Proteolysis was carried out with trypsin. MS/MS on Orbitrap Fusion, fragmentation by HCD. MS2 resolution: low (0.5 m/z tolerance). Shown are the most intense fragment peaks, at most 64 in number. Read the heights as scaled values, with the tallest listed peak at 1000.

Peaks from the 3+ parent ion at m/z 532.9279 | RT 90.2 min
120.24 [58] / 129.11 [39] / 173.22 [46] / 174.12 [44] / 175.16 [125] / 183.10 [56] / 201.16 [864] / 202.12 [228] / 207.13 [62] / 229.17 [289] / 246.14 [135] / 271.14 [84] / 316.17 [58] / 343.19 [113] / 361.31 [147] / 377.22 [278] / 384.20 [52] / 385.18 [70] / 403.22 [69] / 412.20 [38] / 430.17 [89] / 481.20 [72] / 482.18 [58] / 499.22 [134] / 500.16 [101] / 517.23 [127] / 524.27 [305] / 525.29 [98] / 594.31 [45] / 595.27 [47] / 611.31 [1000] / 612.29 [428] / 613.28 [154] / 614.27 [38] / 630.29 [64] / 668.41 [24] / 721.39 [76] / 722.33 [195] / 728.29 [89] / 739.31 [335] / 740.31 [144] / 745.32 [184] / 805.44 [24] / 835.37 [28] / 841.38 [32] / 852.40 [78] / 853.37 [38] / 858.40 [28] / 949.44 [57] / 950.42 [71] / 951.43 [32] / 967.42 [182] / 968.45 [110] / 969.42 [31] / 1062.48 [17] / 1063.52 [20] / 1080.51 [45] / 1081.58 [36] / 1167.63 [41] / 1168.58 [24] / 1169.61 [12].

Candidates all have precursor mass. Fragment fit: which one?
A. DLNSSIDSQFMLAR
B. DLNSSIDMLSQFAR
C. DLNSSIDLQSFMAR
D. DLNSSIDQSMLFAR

C - DLNSSIDLQSFMAR. Totals of matched b and y ions: 12 for A, 14 for B, 17 for C and 12 for D.

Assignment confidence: very strong, 99%
Annotated peaks: y1 (175.16), a2 (201.16), b2 (229.17), y2 (246.14), b3 (343.19), y3 (377.22), b4-H2O (412.20), b4 (430.17), b5-H2O (499.22), b5 (517.23), y4 (524.27), y4 13C (525.29), y5-NH3 (594.31), y5 (611.31), y5 13C (612.29), b6 (630.29), y6-H2O (721.39), y6-NH3 (722.33), b7-NH3 (728.29), y6 (739.31), y6 13C (740.31), b7 (745.32), y7-NH3 (835.37), b8-NH3 (841.38), y7 (852.40), y7 13C (853.37), b8 (858.40), y8-H2O (949.44), y8-NH3 (950.42), y8-NH3 13C (951.43), y8 (967.42), y8 13C (968.45), y9 (1080.51), y9 13C (1081.58), y10 (1167.63), y10 13C (1168.58)